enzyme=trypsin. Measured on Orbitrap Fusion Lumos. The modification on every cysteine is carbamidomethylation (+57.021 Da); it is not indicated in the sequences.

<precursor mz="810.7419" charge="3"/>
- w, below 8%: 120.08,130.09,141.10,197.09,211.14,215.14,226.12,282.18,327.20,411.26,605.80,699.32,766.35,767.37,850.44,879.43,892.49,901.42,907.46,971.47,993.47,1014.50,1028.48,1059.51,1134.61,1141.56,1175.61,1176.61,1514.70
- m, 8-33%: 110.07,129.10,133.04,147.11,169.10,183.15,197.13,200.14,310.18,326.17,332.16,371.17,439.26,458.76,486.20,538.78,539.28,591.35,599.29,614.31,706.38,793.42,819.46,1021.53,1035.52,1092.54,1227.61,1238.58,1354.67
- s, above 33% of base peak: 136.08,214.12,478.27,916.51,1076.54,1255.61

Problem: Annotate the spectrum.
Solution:
mz,ion
147.11,y1 +K
310.18,y2 +Y
478.27,y4 +PA
591.35,y5 +L
706.38,y6 +D
819.46,y7 +I
916.51,y8 +P
458.76,y8++
1076.54,y9 +C
538.78,y9++
1175.61,y10 +V
214.12,b2 +VN
327.20,b3 +I
793.42,b7
850.44,b8 +G
907.46,b9 +G
1035.52,b10 +Q
1092.54,b11 +G
1255.61,b12 +Y
1354.67,b13 +V
1514.70,b14 +C
129.10,y1-H2O
130.09,y1-NH3
1059.51,y9-NH3
197.09,b2-NH3
1238.58,b12-NH3
1227.61,a12
141.10,int(PA-CO)
169.10,int(PA)
183.15,int(PI-CO)
211.14,int(PI)
282.18,int(LPA)
326.17,int(PID)
332.16,int(PAY)
371.17,int(CPI)
439.26,int(PIDL)
486.20,int(CPID)
110.07,imm H
133.04,imm C(cam)
136.08,imm Y
539.28,y9++ iso1
1176.61,y10 iso1

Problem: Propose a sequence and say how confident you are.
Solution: VNIESLHGGQGYVCPIDLPAYK (confident, 99%)
Likely interfering peptide: NLKEEEIDYYIETYRPLDK (3+, m/z 811.07): b5 614.31, y7 892.49, b8 971.47, y8 1021.53, y9 1134.61